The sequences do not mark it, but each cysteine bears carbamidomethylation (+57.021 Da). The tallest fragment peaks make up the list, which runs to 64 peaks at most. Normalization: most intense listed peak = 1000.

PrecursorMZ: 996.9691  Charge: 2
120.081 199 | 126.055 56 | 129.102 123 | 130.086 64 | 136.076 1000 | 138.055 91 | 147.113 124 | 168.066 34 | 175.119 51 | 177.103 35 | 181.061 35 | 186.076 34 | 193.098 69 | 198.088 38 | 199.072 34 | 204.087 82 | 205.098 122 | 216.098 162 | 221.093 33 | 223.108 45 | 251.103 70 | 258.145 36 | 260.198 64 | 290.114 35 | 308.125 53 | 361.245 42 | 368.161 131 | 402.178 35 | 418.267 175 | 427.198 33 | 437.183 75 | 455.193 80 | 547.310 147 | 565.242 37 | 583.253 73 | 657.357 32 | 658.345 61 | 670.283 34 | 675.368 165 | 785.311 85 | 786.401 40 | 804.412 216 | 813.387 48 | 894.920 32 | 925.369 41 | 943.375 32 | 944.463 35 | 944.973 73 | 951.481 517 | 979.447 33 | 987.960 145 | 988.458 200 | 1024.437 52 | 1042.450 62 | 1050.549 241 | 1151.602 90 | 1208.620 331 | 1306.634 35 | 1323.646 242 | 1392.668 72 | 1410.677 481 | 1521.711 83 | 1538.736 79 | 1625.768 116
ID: FGYSQSDGTVFEQEGTLK (confident)
Chemical formula: C88H129N21O32 | Explained intensity: 91% | Backbone bonds with an ion: 16 of 17 | Species: Bombyx mori | Stretches of unproven order: F1-G2
Identified fragments:
* 136.076 = imm(Y)
* 951.481 = y8
* 1410.677 = y13
* 1208.620 = y11
* 1323.646 = y12
* 1050.549 = y9
* 804.412 = y7
* 988.458 = precursor-17(2+)
* 120.081 = imm(F)
* 418.267 = y4
* 675.368 = y6
* 216.098 = internal-SQ
* 547.310 = y5
* 987.960 = precursor-18(2+)
* 368.161 = b3
* 147.113 = y1
* 129.102 = y1-18
* 205.098 = b2
* 1625.768 = y15
* 1151.602 = y10
* 785.311 = b7
* 1521.711 = y14-17
* 455.193 = b4
* 1538.736 = y14
* 437.183 = b4-18
* 583.253 = b5
* 1392.668 = y13-18
* 251.103 = internal-YS
* 193.098 = internal-GY-28
* 260.198 = y2
* 130.086 = y1-17
* 1042.450 = b10
* 658.345 = y6-17
* 308.125 = internal-GYS
* 1024.437 = b10-18
* 813.387 = y15(2+)
* 223.108 = internal-YS-28
* 361.245 = y3
* 925.369 = b9-18
* 786.401 = y7-18
* 198.088 = internal-SQ-18
* 565.242 = b5-18
* 258.145 = internal-GTV
* 177.103 = a2
* 290.114 = internal-GYS-18
* 670.283 = b6
* 221.093 = internal-GY
* 427.198 = a4
* 657.357 = y6-18
* 894.920 = y16(2+)
* 943.375 = b9

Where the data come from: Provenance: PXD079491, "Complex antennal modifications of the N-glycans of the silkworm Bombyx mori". The sample was obtained from Bombyx mori. Silkworm proteins, HILIC-enriched and trypsin-digested in solution (or gel bands in-gel digested), run on an Ultimate 3000 nano-HPLC with PepMap precolumn and a Q Exactive HF by LC-MS/MS. Experimental condition: extract: HILIC glycopeptide enrichment, trypsin in-solution digest. Protease: trypsin. These are HCD spectra acquired on Q Exactive HF.